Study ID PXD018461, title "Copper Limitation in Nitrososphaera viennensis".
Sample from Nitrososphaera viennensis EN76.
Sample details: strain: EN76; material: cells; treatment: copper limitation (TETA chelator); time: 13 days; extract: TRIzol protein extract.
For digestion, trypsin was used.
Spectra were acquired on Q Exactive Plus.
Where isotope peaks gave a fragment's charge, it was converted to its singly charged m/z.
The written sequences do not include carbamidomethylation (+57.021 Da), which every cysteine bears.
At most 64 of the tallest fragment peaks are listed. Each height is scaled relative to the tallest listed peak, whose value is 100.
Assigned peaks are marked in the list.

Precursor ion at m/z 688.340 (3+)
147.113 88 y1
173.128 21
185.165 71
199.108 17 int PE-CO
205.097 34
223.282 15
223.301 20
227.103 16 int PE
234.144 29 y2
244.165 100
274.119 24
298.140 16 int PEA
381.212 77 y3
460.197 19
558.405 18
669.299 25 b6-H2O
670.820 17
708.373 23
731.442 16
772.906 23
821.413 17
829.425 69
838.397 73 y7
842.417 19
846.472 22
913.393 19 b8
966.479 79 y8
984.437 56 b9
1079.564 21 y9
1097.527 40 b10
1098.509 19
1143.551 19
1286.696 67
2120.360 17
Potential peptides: {"QRDEASPEAIKNDLDFSK": "highly likely, 90%"}
Elemental formula: C87H139N25O33
Calculated mass: 2061.9967 Da
Matched intensity: 46%
Protein match: Adenylate kinase (adkA, A0A060HR20)
Location: 141-158
Measured neutral mass: 2061.998 Da
Order not shown by the fragments: Q1-E8, N12-D15